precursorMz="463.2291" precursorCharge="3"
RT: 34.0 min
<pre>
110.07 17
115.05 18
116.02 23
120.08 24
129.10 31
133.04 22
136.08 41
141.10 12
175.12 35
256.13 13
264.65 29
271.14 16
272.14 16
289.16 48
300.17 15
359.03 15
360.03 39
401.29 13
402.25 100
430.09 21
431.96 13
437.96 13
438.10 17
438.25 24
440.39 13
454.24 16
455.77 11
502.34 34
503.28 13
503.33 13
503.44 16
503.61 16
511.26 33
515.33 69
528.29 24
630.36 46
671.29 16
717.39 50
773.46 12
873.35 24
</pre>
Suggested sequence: K[GG]GPGGC[Carbamidomethyl]SDLLNR 99%
Modifications: a diglycine remnant of ubiquitin on K1 and carbamidomethylation on C6
Calculated monoisotopic mass: 1386.6674 Da
Cleavages seen: 9 of 11
Organism: Mus musculus
Order not shown by the fragments: K1-G2, P3-G4
Identified fragments:
<pre>
110.07 17 (?)
115.05 18 (internal GG)
116.02 23 (?)
120.08 24 (?)
129.10 31 (?)
133.04 22 (imm(C(cam)))
136.08 41 (?)
141.10 12 (?)
175.12 35 (y1)
256.13 13 (b5++)
264.65 29 (?)
271.14 16 (?)
272.14 16 (y2-NH3)
289.16 48 (y2)
300.17 15 (b2)
359.03 15 (?)
360.03 39 (?)
401.29 13 (?)
402.25 100 (y3)
430.09 21 (?)
431.96 13 (?)
437.96 13 (?)
438.10 17 (?)
438.25 24 (?)
440.39 13 (?)
454.24 16 (b4)
455.77 11 (?)
502.34 34 (?)
503.28 13 (?)
503.33 13 (?)
503.44 16 (?)
503.61 16 (?)
511.26 33 (b5)
515.33 69 (y4)
528.29 24 (?)
630.36 46 (y5)
671.29 16 (b6)
717.39 50 (y6)
773.46 12 (?)
873.35 24 (b8)
</pre>

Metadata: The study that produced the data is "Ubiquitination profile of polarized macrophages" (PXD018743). The biological source of the sample is Mus musculus. The sample: material: macrophages; treatment: interleukin-4; extract: K-ε-GG ubiquitin remnant peptide enrichment. The peptides come from proteins digested with trypsin. Mass spectrometer Q Exactive, fragmentation HCD.